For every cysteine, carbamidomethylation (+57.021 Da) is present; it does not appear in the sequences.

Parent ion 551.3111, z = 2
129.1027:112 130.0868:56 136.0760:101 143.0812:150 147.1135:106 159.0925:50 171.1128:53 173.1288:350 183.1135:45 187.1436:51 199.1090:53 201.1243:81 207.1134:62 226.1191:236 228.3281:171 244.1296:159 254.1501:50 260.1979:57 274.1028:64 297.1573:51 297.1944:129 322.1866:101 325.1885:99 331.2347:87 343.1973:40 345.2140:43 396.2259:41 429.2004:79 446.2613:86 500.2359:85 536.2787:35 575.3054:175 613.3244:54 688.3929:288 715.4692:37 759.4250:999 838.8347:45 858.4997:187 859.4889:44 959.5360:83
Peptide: AATVAIEDALK, probability 99%
Modifications: none | Formula: C48H84N12O17 | Monoisotopic mass: 1100.6077 Da | Precursor error: -0.1 ppm | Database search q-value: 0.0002 | Organism: Kingella kingae | Measured neutral mass: 1100.608 Da
Assignments:
- y1+, 147.1135
- y2+, 260.1979
- y3+, 331.2347
- y4+, 446.2613
- y5+, 575.3054
- y6+, 688.3929
- y7+, 759.4250
- y8+, 858.4997
- y9+, 959.5360
- b2+, 143.0812
- b3+, 244.1296
- b4+, 343.1973
- y1-H2O+, 129.1027
- y1-NH3+, 130.0868
- b3-H2O+, 226.1191
- b4-H2O+, 325.1885
- b5-H2O+, 396.2259
- int(VA), 171.1128
- int(TV-CO), 173.1288
- int(TV-H2O), 183.1135
- int(TV), 201.1243
- int(AIED), 429.2004

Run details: Sample organism: Kingella kingae PYKK081. Proteomic identification of proteins in purified type IV pili from wild-type Kingella kingae strain KK03, used to find the minor pilins that make up the pilus. A single pilus preparation was analysed; the rest of the study used genetics, adherence, motility and transformation assays. Recorded for this sample: strain: KK03; genotype: wild type; material: purified type IV pili; medium: chocolate agar. Proteins were proteolysed with trypsin. Instrument used: Orbitrap Exploris 480.